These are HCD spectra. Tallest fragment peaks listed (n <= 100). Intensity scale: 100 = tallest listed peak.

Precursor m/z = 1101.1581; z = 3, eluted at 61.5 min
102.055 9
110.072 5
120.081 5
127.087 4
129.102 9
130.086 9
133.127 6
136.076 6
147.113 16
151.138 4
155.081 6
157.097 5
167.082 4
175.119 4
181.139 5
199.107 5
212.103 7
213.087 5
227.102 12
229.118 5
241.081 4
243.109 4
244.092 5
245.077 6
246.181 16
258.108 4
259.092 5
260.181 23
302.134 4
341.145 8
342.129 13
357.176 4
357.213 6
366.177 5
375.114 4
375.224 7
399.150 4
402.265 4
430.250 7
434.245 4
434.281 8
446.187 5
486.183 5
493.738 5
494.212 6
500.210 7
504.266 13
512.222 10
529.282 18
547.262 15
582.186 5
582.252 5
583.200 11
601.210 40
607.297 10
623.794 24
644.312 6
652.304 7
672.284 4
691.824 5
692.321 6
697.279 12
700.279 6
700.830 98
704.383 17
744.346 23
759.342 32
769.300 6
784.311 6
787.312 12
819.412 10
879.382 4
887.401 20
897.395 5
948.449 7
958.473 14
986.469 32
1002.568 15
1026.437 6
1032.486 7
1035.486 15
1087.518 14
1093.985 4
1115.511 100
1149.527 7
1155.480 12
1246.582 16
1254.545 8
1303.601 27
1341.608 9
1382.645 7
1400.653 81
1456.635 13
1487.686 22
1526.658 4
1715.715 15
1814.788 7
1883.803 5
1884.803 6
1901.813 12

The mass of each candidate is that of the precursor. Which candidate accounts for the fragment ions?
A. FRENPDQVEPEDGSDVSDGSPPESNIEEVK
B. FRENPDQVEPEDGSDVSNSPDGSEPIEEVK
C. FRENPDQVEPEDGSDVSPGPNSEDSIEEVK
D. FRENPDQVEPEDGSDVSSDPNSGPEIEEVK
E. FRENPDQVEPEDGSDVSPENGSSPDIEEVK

Pick C, FRENPDQVEPEDGSDVSPGPNSEDSIEEVK. A count of matched b and y ions gives 21 for A, 21 for B, 30 for C, 21 for D and 23 for E.

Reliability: 99%
Interpreted peaks: 102.06: Imm-E, 120.08: Imm-F, 127.09: int. PG-28, 129.10: y1-18, 130.09: y1-17, 147.11: y1, 155.08: int. PG, 199.11: int. EP-28, 212.10: int. NP, 213.09: int. PD, 227.10: int. EP, 229.12: int. VE, 241.08: int. EE-18, 244.09: int. EN, 245.08: int. ED, 246.18: y2, 259.09: int. EE, 302.13: int. SDV, 341.15: int. ENP, 342.13: int. PED, 357.18: int. QVE, 357.21: y3-18, 366.18: int. PGPN, 375.11: int. DGSD, 375.22: y3, 399.15: int. PEDG, 486.18: int. PEDGS, 493.74: b8(2+), 504.27: y4, 547.26: b4, 582.25: int. PGPNSE, 601.21: int. PEDGSD, 623.79: y11(2+), 644.31: b5, 652.30: y12(2+), 691.82: y13-18(2+), 692.32: y13-17(2+), 700.83: y13(2+), 704.38: y6, 744.35: y14(2+), 759.34: b6, 819.41: y7, 887.40: b7, 948.45: y8, 958.47: a8, 986.47: b8, 1035.49: y9, 1087.52: a9, 1093.99: y21(2+), 1115.51: b9, 1149.53: y10, 1246.58: y11, 1303.60: y12, 1341.61: b11, 1382.65: y13-18, 1400.65: y13, 1456.64: b12, 1487.69: y14, 1715.72: b15, 1814.79: b16, 1883.80: b17-18, 1884.80: b17-17, 1901.81: b17